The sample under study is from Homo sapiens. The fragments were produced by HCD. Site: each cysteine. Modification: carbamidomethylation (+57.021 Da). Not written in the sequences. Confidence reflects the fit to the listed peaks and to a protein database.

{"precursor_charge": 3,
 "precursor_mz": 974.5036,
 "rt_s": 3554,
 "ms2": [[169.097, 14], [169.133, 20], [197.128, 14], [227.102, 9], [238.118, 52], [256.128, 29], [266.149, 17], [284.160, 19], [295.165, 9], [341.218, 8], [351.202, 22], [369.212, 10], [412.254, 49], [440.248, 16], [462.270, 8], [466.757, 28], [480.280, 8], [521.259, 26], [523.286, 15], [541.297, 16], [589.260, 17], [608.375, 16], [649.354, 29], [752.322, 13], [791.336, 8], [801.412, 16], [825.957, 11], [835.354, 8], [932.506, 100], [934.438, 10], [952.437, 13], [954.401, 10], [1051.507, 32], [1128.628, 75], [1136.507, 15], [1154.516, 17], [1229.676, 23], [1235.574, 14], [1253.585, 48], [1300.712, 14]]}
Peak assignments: 295.165: y2 +YL; 521.259: y4 +PE; 649.354: y5 +K; 932.506: y8 +PSV; 466.757: y8^2; 1128.628: y10 +PV; 1229.676: y11 +T; 1300.712: y12 +A; 791.336: b8; 954.401: b9 +Y; 1154.516: b11 +TV; 1253.585: b12 +V; 825.957: y16-H2O^2; 1136.507: b11-H2O; 1235.574: b12-H2O; 169.097: int. AP; 169.133: int. VP-CO; 197.128: int. VP; 227.102: int. PE; 238.118: int. PAS-H2O; 256.128: int. PAS; 266.149: int. VPS-H2O; 284.160: int. VPS; 369.212: int. PASI; 412.254: int. PSVK; 440.248: int. PASIA; 480.280: int. PVPSV; 541.297: int. PASIAT; 589.260: int. PGSFAE; 608.375: int. PVPSVK
Likeliest peptide: MAPGSFAEYTVVPASIATPVPSVKPEYL
Estimated probability: 90%
Theoretical neutral mass: 2920.4932 Da | Precursor mass error: -1.5 ppm | Explained intensity: 83% | Bond coverage: 11 of 27 | From protein: Prostaglandin reductase 3 (PTGR3, Q8N4Q0) | Position in protein: 124-151 | Observed mass: 2920.489 Da